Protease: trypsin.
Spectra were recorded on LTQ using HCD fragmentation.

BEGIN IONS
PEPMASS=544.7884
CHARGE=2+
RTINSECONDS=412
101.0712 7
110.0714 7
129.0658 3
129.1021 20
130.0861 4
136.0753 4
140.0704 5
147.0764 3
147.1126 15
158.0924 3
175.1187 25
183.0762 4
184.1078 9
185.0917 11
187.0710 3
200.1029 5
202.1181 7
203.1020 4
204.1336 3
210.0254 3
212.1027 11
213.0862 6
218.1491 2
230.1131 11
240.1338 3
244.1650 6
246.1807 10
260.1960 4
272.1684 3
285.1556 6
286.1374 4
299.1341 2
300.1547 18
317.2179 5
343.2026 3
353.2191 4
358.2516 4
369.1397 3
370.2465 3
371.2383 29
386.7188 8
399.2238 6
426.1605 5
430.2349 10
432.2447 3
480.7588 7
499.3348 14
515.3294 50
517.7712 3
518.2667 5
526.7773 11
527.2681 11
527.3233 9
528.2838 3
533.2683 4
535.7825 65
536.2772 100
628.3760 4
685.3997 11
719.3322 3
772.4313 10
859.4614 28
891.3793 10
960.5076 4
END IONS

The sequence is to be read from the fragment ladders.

From precursor m/z 544.7884 and charge 2+, the neutral mass comes to 1087.562 Da.

y ions, from the C-terminus, starting at water plus a proton (19.018):
y1 175.1187: +156.1009 = R
y3 371.2383: +196.1196 = perhaps P + V (order unknown)
y4 499.3348: +128.0965 = K
y5 628.3760: +129.0412 = E
y6 685.3997: +57.0237 = G
y7 772.4313: +87.0316 = S
y8 859.4614: +87.0301 = S
y9 960.5076: +101.0462 = T
Interval from the last y ion to the full peptide (MH+): 128.06 = Q

These steps get as far as QTSSGEK[196.1196]R, leaving the gaps open.

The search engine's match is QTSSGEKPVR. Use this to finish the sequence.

PV accounts for the 196.1196 gap (calc. 196.121).
The whole peptide comes to 1087.562 Da, against 1087.562 measured.

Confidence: 99%
Explained peaks:
536.2772 precursor-NH3²⁺
535.7825 precursor-H2O²⁺
371.2383 y3
859.4614 y8
175.1187 y1
499.3348 y4
212.1027 b2-H2O
230.1131 b2
685.3997 y6
430.2349 y8²⁺
772.4313 y7
386.7188 y7²⁺
480.7588 y9²⁺
101.0712 a1
202.1181 a2
213.0862 b2-NH3
960.5076 y9
628.3760 y5
187.0710 int GE
158.0924 y1-NH3
343.2026 y6²⁺
299.1341 b3-H2O